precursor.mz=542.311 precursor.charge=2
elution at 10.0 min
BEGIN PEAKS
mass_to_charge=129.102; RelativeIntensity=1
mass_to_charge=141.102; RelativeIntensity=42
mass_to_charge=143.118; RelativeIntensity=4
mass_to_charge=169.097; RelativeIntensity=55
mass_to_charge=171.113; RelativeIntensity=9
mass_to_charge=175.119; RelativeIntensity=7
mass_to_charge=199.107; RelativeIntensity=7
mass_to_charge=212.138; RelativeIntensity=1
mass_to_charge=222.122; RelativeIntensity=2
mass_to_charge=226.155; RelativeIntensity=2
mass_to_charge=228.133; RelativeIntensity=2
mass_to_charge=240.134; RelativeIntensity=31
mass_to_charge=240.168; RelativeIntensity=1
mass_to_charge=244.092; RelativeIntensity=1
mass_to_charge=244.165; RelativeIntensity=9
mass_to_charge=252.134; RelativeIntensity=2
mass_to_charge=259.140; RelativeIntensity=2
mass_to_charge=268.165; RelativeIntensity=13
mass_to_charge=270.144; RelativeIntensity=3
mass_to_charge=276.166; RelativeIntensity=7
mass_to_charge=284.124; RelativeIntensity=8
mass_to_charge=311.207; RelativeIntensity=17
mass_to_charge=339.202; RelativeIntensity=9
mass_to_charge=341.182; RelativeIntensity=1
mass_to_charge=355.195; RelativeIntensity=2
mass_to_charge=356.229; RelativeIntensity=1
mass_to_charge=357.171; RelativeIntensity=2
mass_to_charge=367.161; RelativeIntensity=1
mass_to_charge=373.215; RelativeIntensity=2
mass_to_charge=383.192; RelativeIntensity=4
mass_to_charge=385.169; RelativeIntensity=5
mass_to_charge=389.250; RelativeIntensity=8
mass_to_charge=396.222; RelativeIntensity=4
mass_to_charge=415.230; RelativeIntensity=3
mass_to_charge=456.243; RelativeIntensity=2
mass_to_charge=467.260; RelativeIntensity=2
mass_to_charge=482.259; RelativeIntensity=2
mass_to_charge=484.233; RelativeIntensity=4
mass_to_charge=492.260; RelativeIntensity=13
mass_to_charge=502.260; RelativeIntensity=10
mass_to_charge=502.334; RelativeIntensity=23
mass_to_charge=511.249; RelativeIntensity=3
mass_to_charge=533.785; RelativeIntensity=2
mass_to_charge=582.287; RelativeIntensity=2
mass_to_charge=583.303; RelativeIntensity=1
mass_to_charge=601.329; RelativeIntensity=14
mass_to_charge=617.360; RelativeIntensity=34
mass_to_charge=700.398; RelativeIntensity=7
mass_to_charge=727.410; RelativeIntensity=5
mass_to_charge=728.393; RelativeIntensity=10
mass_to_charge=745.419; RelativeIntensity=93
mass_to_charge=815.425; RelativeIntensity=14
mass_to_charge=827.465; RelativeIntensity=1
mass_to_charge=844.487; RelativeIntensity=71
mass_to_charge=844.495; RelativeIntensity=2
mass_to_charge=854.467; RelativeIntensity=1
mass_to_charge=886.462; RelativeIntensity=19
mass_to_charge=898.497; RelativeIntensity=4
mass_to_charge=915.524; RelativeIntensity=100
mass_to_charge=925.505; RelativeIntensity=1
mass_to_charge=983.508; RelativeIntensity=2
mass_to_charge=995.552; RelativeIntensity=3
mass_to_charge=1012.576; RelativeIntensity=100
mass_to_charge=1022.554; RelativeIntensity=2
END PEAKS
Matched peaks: {"175.119": "y1", "276.166": "y2", "389.250": "y3", "502.334": "y4", "617.360": "y5", "745.419": "y6", "373.215": "y6++", "844.487": "y7", "915.524": "y8", "1012.576": "y9", "169.097": "b2", "240.134": "b3", "339.202": "b4", "467.260": "b5", "582.287": "b6", "259.140": "y2-NH3", "727.410": "y6-H2O", "728.393": "y6-NH3", "827.465": "y7-NH3", "898.497": "y8-NH3", "995.552": "y9-NH3", "222.122": "b3-H2O", "141.102": "a2", "212.138": "a3", "311.207": "a4", "143.118": "internal AV-CO", "171.113": "internal AV", "228.133": "internal VQ", "244.092": "internal QD", "268.165": "internal PAV", "396.222": "internal PAVQ", "456.243": "internal VQDL", "511.249": "internal PAVQD"}
Peptide call: APAVQDLLTR (99%)
Mods: none | Molecular formula: C47H82N14O15 | Share of listed intensity explained: 82% | Bond coverage: 9 of 9 | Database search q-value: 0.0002 | Residues whose order the peaks leave open: none

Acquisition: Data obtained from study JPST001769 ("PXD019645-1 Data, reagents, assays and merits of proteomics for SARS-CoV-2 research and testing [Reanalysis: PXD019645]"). Proteolysis was carried out with trypsin. Spectra were acquired on Orbitrap Fusion Lumos.